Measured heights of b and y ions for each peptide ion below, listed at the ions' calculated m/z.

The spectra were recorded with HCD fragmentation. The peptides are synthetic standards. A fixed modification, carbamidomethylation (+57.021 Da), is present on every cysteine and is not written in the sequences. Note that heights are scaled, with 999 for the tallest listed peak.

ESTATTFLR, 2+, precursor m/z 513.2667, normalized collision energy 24
175.119 120 y_1
217.082 110 b_2
288.203 140 y_2
318.130 40 b_3
319.187 20 y_5++
354.706 10 y_6++
389.167 20 b_4
405.229 60 y_7++
435.271 300 y_3
448.745 10 y_8++
536.319 689 y_4
637.367 999 y_5
708.404 360 y_6
809.452 300 y_7
896.484 40 y_8

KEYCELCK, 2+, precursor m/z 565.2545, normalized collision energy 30
147.113 271 y_1
258.145 83 b_2
307.143 520 y_2
355.644 21 b_5++
420.228 229 y_3
421.208 83 b_3
436.686 21 y_6++
549.270 146 y_4
581.239 31 b_4
709.301 302 y_5
710.281 208 b_5
823.365 260 b_6
872.364 999 y_6
983.396 250 b_7
1001.407 926 y_7

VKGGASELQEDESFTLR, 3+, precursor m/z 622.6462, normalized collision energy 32
175.119 110 y_1
228.171 40 b_2
288.203 50 y_2
315.166 30 b_7++
371.708 30 b_8++
389.251 150 y_3
413.251 30 b_5
500.283 30 b_6
536.319 160 y_4
623.351 999 y_5
629.325 290 b_7
742.409 160 b_8
752.394 210 y_6
867.421 320 y_7
870.468 60 b_9
996.463 350 y_8
999.511 30 b_10
1114.537 20 b_11
1124.522 80 y_9

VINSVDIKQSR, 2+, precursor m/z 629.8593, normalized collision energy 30
175.119 90 y_1
213.160 360 b_2
262.151 50 y_2
327.203 150 b_3
373.711 20 y_6++
390.210 140 y_3
414.235 100 b_4
423.246 70 y_7++
466.762 120 y_8++
513.303 20 b_5
518.305 200 y_4
523.783 909 y_9++
580.325 430 y_10++
628.330 80 b_6
631.389 300 y_5
746.416 749 y_6
845.484 300 y_7
932.516 400 y_8
1046.559 999 y_9
1159.643 30 y_10

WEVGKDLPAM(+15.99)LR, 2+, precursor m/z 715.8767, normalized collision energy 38
175.119 230 y_1
288.203 90 y_2
316.129 999 b_2
415.198 80 b_3
435.238 20 y_3
472.219 20 b_4
480.271 50 y_8++
506.276 50 y_4
508.781 80 y_9++
558.316 80 y_10++
600.314 20 b_5
603.328 619 y_5
622.837 20 y_11++
715.341 100 b_6
716.412 340 y_6
828.425 30 b_7
831.439 380 y_7
959.534 50 y_8
1016.556 210 y_9
1115.624 90 y_10
1244.667 10 y_11
1256.634 10 b_11

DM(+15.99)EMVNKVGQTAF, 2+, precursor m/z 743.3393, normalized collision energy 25
166.086 555 y_1
237.123 259 y_2
263.070 592 b_2
338.171 296 y_3
392.112 999 b_3
523.153 777 b_4
523.251 148 y_5
622.221 481 b_5
622.320 185 y_6
625.281 370 b_11++
660.800 259 b_12++
685.826 111 y_12++
750.414 222 y_7
864.457 851 y_8
1020.449 185 b_9
1094.566 222 y_10
1148.507 333 b_10
1223.609 259 y_11

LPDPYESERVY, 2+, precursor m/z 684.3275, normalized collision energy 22
182.081 30 y_1
211.144 100 b_2
326.171 370 b_3
423.224 10 b_4
437.251 30 y_3
473.219 20 y_7++
521.746 360 y_8++
544.256 50 b_9++
566.293 20 y_4
579.259 210 y_9++
586.287 20 b_5
593.791 180 b_10++
627.786 999 y_10++
653.325 140 y_5
715.330 50 b_6
782.368 110 y_6
945.431 70 y_7
1042.484 659 y_8
1157.511 290 y_9
1254.564 60 y_10